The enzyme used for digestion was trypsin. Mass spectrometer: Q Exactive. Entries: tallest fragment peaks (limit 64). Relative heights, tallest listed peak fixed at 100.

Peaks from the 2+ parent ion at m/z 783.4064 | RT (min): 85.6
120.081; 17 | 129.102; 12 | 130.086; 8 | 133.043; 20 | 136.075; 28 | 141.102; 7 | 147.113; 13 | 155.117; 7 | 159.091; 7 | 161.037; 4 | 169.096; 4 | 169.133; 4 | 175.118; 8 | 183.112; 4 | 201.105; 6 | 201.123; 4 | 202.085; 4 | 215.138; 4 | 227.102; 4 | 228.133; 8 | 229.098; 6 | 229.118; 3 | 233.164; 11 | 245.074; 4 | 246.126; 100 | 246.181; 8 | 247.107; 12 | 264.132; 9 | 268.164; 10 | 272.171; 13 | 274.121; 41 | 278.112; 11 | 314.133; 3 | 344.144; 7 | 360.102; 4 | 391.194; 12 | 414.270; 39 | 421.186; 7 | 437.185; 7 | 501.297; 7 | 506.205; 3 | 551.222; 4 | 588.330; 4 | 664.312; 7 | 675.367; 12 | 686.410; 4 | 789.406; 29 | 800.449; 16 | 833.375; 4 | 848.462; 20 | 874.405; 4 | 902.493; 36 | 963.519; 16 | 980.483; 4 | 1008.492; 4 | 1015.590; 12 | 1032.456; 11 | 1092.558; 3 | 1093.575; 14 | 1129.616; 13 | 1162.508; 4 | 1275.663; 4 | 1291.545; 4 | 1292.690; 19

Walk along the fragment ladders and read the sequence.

Precursor neutral mass is 1564.798 Da (m/z 783.4064, charge state 2+).

y ions read from the C-terminal end; the starting point is water plus a proton (19.018):
y1 147.113: +128.095 = K
y2 246.181: +99.068 = V
y4 414.270: +168.089 = a mass that would fit A + P
y5 501.297: +87.027 = S
y6 588.330: +87.033 = S
y7 675.367: +87.037 = S
y8 789.406: +114.039 = N
y9 902.493: +113.087 = L/I
y11 1129.616: +227.123 = a mass that would fit A + R, or L/I + N, or Q + V
y12 1292.690: +163.074 = Y
From the last y ion up to MH+: 273.12 = a mass that would fit C(+57.02) + L/I, or S + W

Beginning at a proton (1.007), read the b ions from the N-terminus:
b2 274.121: +273.114 = a mass that would fit C(+57.02) + L/I, or S + W
b3 437.185: +163.064 = Y
b4 551.222: +114.037 = N
b5 664.312: +113.090 = L/I

Sequence with mass gaps: (273.114 Da)YNLLNSSS(168.089 Da)VK. Each L may be isoleucine.

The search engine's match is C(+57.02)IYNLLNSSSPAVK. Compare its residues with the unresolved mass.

273.114 = C(+57.02)I (calculated 273.115)
168.089 = PA (calculated 168.090)
Whole peptide: calculated 1564.792 Da, measured 1564.798.

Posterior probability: 99%
Assigned peaks: 147.113: y1, 246.181: y2, 414.270: y4, 501.297: y5, 588.330: y6, 675.367: y7, 789.406: y8, 902.493: y9, 1129.616: y11, 1292.690: y12, 274.121: b2, 437.185: b3, 551.222: b4, 664.312: b5, 129.102: y1-18, 130.086: y1-17, 1275.663: y12-17, 874.405: b7-17, 133.043: a1, 246.126: a2, 141.102: internal PA-28, 169.096: internal PA, 228.133: internal NL, 268.164: internal PAV, 278.112: internal YN, 391.194: internal IYN, 136.075: imm Y